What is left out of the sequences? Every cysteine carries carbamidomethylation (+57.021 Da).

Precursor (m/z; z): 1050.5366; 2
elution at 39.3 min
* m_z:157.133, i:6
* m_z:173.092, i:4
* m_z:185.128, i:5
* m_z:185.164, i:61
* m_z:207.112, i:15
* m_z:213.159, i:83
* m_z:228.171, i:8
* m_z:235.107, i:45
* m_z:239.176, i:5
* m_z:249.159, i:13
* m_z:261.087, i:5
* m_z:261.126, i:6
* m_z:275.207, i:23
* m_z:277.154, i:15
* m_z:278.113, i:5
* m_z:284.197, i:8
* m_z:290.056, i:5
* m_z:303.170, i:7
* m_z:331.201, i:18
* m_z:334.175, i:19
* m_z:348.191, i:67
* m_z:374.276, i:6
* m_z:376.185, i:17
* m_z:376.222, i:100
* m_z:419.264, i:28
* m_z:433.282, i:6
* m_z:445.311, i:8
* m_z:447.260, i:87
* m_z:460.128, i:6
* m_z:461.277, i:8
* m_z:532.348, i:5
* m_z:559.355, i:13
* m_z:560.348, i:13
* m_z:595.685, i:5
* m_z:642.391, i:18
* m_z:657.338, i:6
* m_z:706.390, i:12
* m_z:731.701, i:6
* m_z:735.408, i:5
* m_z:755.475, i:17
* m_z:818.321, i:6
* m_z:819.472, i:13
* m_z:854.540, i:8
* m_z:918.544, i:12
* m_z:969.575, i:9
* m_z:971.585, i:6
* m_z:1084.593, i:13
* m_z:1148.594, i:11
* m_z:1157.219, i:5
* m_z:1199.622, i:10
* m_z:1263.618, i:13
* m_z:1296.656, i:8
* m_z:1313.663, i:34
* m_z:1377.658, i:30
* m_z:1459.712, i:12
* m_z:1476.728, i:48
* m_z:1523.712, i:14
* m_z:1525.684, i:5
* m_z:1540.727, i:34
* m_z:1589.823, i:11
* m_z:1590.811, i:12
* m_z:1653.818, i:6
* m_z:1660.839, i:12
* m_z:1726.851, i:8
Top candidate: VIYAIYNDDDVLM(+15.99)NAVKK (0.99)
Formula: C94H150N22O30S | Theoretical neutral mass: 2099.0609 Da | Bond coverage: 14 of 17 | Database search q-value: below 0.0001 | Source protein: Quinol:cytochrome c oxidoreductase membrane protein (Fjoh_1637, A5FJF4) | Position in protein: 5-22 | Precursor neutral mass: 2099.059 Da | Order not shown by the fragments: V1-I2
Peak annotations:
* m_z:157.133, i:6, ion:int. AI-28
* m_z:173.092, i:4, ion:?
* m_z:185.128, i:5, ion:int. AI
* m_z:185.164, i:61, ion:a2
* m_z:207.112, i:15, ion:int. YA-28
* m_z:213.159, i:83, ion:b2
* m_z:228.171, i:8, ion:int. VK
* m_z:235.107, i:45, ion:int. YA
* m_z:239.176, i:5, ion:?
* m_z:249.159, i:13, ion:int. IY-28
* m_z:261.087, i:5, ion:?
* m_z:261.126, i:6, ion:int. LM(+15.99)
* m_z:275.207, i:23, ion:y2
* m_z:277.154, i:15, ion:int. IY
* m_z:278.113, i:5, ion:int. YN
* m_z:284.197, i:8, ion:?
* m_z:290.056, i:5, ion:?
* m_z:303.170, i:7, ion:?
* m_z:331.201, i:18, ion:?
* m_z:334.175, i:19, ion:?
* m_z:348.191, i:67, ion:int. IYA
* m_z:374.276, i:6, ion:y3
* m_z:376.185, i:17, ion:?
* m_z:376.222, i:100, ion:b3
* m_z:419.264, i:28, ion:a4
* m_z:433.282, i:6, ion:?
* m_z:445.311, i:8, ion:y4
* m_z:447.260, i:87, ion:b4
* m_z:460.128, i:6, ion:int. NDDD
* m_z:461.277, i:8, ion:int. IYAI
* m_z:532.348, i:5, ion:a5
* m_z:559.355, i:13, ion:y5
* m_z:560.348, i:13, ion:b5
* m_z:595.685, i:5, ion:?
* m_z:642.391, i:18, ion:y6-64
* m_z:657.338, i:6, ion:?
* m_z:706.390, i:12, ion:y6
* m_z:731.701, i:6, ion:?
* m_z:735.408, i:5, ion:?
* m_z:755.475, i:17, ion:y7-64
* m_z:818.321, i:6, ion:?
* m_z:819.472, i:13, ion:y7
* m_z:854.540, i:8, ion:y8-64
* m_z:918.544, i:12, ion:y8
* m_z:969.575, i:9, ion:y9-64
* m_z:971.585, i:6, ion:?
* m_z:1084.593, i:13, ion:y10-64
* m_z:1148.594, i:11, ion:y10
* m_z:1157.219, i:5, ion:?
* m_z:1199.622, i:10, ion:y11-64
* m_z:1263.618, i:13, ion:y11
* m_z:1296.656, i:8, ion:?
* m_z:1313.663, i:34, ion:y12-64
* m_z:1377.658, i:30, ion:y12
* m_z:1459.712, i:12, ion:?
* m_z:1476.728, i:48, ion:y13-64
* m_z:1523.712, i:14, ion:b13-18
* m_z:1525.684, i:5, ion:?
* m_z:1540.727, i:34, ion:y13
* m_z:1589.823, i:11, ion:y14-64
* m_z:1590.811, i:12, ion:?
* m_z:1653.818, i:6, ion:y14
* m_z:1660.839, i:12, ion:?
* m_z:1726.851, i:8, ion:?

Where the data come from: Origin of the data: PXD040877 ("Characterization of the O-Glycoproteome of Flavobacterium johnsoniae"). This one is from Flavobacterium johnsoniae UW101. The sample: strain: UW101; extract: SDS-PAGE gel bands, trypsin digest. Cleaved with trypsin. The experiment used Orbitrap Fusion Lumos as its mass spectrometer.